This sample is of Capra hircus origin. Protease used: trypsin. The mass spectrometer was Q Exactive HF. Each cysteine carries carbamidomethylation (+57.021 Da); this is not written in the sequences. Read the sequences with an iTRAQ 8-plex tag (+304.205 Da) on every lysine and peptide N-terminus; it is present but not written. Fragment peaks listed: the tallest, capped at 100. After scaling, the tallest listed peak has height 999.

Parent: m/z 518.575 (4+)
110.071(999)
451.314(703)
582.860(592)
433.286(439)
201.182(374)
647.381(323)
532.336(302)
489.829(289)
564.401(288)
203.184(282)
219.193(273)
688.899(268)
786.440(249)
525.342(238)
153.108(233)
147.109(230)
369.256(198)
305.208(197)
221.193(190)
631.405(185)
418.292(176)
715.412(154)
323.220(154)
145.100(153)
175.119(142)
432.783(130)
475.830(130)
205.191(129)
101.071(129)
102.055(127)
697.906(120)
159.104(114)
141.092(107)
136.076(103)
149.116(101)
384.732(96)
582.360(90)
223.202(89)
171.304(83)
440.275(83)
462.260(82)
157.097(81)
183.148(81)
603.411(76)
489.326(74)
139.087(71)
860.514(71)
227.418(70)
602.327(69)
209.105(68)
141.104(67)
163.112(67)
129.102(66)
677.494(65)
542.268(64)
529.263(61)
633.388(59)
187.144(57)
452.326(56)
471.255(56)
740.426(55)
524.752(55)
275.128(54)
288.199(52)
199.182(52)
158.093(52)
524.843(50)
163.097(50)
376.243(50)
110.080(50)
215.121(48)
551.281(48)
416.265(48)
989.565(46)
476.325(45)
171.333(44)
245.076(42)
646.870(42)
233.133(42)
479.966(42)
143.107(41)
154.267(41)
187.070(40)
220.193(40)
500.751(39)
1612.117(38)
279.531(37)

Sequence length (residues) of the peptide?
Length: 10 residues.

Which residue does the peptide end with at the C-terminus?
That is lysine (K).

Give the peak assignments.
[(451.314, "y1+"), (564.401, "y2+"), (677.494, "y3+"), (369.256, "b1++"), (433.286, "b2++"), (489.829, "b3++"), (525.342, "b4++"), (582.860, "b5++"), (647.381, "b6++"), (697.906, "b7++"), (688.899, "b7-H2O++"), (101.071, "immonium Q"), (102.055, "immonium E")]

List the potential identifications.
KQLADETLLK (secure, 99%)